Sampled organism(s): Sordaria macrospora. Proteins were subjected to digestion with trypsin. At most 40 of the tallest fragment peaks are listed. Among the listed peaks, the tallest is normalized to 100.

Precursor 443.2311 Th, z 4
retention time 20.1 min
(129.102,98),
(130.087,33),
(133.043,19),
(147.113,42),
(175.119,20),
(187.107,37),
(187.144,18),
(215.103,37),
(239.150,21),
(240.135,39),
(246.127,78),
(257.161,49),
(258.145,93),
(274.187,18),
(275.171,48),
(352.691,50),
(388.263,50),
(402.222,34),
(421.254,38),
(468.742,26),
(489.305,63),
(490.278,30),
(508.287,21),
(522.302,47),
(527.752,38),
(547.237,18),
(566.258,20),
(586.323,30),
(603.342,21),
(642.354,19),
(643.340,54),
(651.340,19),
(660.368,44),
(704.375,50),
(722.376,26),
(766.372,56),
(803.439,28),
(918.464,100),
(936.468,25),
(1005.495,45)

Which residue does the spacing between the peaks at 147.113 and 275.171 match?
The separation is 128.058, consistent with glutamine (Q) at residue mass 128.059.

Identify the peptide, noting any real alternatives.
{"EKIHVDVDSSGNTLQK": "secure, 99%"}

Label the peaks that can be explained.
y1-H2O: 129.102
y1-NH3: 130.087
y1: 147.113
internal VD-CO: 187.107
internal VD: 215.103
b2-H2O: 240.135
y2-H2O: 257.161
b2: 258.145
y2: 275.171
b6-H2O++: 352.691
b7-H2O++: 402.222
b8++: 468.742
y4: 489.305
b4-H2O: 490.278
b4: 508.287
y5-NH3: 586.323
y5: 603.342
y6-H2O: 642.354
y6-NH3: 643.340
y6: 660.368
b6-H2O: 704.375
b6: 722.376
b7-H2O: 803.439
b8-H2O: 918.464
b8: 936.468
b9-H2O: 1005.495
Another precursor seems to contribute: C(+57.02)IC(+57.02)KDETFVR, charge 3, m/z 443.21; its peaks: y1 175.119, y2 274.187, y3 421.254, y4 522.302, y5 651.340, y6 766.372